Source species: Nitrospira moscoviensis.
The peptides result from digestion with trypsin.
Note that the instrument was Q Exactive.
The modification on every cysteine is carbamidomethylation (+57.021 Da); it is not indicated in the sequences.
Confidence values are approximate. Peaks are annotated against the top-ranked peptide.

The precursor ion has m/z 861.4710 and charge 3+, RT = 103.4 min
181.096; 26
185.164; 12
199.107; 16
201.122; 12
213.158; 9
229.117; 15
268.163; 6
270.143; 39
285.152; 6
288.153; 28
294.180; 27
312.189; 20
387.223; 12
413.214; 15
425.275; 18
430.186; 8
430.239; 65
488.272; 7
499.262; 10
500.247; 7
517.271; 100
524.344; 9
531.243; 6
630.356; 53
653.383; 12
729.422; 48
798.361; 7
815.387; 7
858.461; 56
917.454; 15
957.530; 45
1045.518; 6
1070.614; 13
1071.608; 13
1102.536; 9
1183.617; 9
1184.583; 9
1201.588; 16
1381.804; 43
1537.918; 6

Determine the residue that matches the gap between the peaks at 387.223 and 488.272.
A difference of 101.049 is observed; it matches threonine (T), residue mass 101.048.

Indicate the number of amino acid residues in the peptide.
25 amino acid residues.

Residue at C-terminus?
R, that is, arginine.

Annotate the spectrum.
430.239: y4, 517.271: y5, 630.356: y6, 729.422: y7, 858.461: y8, 957.530: y9, 1070.614: y10, 1381.804: y13, 288.153: b3, 387.223: b4, 488.272: b5, 917.454: b9, 1045.518: b10, 1102.536: b11, 1201.588: b12, 413.214: y4-NH3, 499.262: y5-H2O, 500.247: y5-NH3, 270.143: b3-H2O, 1184.583: b12-NH3, 181.096: internal PT-H2O, 185.164: internal IV-CO, 199.107: internal PT, 201.122: internal SI, 213.158: internal IV, 229.117: internal VE, 285.152: internal QGV, 294.180: internal PTL-H2O, 312.189: internal PTL, 425.275: internal PTLL, 524.344: internal PTLLV, 653.383: internal PTLLVE, 1071.608: y10 13C

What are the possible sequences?
SSIVTDSNIQGVPTLLVEVLSPGTR
Match confidence: 0.99

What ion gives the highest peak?
Assignment for m/z 517.271: y5, i.e. the last 5 residues (SPGTR), charge 1+.

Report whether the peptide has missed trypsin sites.
Missed sites: 0.